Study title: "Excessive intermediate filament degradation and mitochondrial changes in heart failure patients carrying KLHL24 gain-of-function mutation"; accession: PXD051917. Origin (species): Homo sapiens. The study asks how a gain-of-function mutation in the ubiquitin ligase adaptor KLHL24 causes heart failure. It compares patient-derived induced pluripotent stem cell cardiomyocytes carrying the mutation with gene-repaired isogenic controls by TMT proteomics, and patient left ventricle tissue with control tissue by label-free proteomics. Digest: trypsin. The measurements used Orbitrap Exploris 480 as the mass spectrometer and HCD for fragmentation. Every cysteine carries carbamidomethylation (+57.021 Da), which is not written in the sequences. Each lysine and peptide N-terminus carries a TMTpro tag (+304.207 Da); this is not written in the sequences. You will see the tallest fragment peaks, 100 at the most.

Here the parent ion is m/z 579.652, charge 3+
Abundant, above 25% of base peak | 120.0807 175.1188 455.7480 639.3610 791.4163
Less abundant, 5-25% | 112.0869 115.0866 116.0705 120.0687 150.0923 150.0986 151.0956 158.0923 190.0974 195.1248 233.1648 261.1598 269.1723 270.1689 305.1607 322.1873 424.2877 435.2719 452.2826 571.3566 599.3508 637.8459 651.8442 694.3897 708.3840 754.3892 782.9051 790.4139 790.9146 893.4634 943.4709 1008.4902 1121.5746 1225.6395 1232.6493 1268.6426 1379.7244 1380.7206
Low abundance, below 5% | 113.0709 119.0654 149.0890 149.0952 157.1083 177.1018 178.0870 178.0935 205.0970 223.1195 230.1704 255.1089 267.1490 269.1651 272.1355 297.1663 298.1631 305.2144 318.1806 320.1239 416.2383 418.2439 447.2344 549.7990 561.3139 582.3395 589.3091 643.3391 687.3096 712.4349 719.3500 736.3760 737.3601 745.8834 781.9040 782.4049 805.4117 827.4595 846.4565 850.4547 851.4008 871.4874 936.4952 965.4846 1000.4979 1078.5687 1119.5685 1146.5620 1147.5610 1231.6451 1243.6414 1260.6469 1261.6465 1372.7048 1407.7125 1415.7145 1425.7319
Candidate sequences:
  FFLDRDGFLFR	55%
  FFIDRDGFLFR	40%
Fragment assignments, assuming the first: 112.0869 imm R-NH3; 120.0807 imm F; 157.1083 y1-H2O; 158.0923 y1-NH3; 175.1188 y1; 177.1018 int(GF-CO); 205.0970 int(GF); 233.1648 int(FL-CO); 261.1598 int(FL); 272.1355 int(DR); 305.1607 y2-NH3; 305.2144 whole tag; 318.1806 int(GFL); 320.1239 int(DGF); 322.1873 y2; 418.2439 y3-NH3; 424.2877 a1; 435.2719 y3; 447.2344 y7-NH3^2+; 452.2826 b1; 455.7480 y7^2+; 549.7990 b6^2+; 571.3566 a2; 582.3395 y4; 599.3508 b2; 639.3610 y5; 643.3391 y10^2+; 651.8442 b8^2+; 708.3840 b9^2+; 712.4349 b3; 736.3760 y6-H2O; 737.3601 y6-NH3; 754.3892 y6; 827.4595 b4; 893.4634 y7-NH3; 1008.4902 y8-NH3; 1121.5746 y9-NH3; 1268.6426 y10-NH3